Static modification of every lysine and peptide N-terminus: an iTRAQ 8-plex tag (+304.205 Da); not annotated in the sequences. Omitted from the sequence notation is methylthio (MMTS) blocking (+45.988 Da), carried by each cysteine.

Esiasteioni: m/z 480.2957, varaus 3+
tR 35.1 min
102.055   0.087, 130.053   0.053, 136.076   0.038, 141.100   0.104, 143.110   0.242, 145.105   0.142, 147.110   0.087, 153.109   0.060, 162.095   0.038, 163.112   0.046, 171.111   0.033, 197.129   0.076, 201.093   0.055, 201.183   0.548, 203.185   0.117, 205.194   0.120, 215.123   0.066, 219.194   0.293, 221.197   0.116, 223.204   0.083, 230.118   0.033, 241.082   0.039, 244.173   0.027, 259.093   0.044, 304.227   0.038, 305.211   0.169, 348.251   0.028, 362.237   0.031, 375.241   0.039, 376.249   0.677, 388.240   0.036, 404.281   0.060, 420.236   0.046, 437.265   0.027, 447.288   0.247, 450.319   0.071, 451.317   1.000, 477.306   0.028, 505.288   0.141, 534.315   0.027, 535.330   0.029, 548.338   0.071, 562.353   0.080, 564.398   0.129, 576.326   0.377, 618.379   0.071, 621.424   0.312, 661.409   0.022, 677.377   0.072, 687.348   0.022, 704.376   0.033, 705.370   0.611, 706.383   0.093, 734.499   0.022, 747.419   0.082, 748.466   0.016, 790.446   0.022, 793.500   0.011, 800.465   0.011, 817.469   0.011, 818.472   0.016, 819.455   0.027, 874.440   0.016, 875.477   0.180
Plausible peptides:
1. AAEEIGIK (confident, 99%)
Mods: only the fixed ones
Formula: C50[13C]14H111N15[15N]2O19
Theoretical neutral mass: 1437.8653 Da
Backbone bonds with an ion: 7 of 7
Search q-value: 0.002
Precursor neutral mass: 1437.865 Da
Residues whose order the peaks leave open: none
Explained peaks: 451.317 = y1+ | 376.249 = b1+ | 705.370 = b4+ | 576.326 = b3+ | 621.424 = y3+ | 447.288 = b2+ | 875.477 = b6+ | 305.211 = intact tag | 564.398 = y2+ | 102.055 = imm E | 677.377 = a4+ | 548.338 = a3+ | 259.093 = internal-EE | 241.082 = internal-EE-H2O | 171.111 = internal-IG | 348.251 = a1+ | 734.499 = y4+ | 687.348 = b4-H2O+ | 818.472 = b5+

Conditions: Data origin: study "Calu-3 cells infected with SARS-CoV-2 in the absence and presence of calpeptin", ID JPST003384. The material is from Homo sapiens. Experimental condition: strain: Calu-3; material: cells. The proteins underwent trypsin digestion. Acquisition instrument: TripleTOF 5600.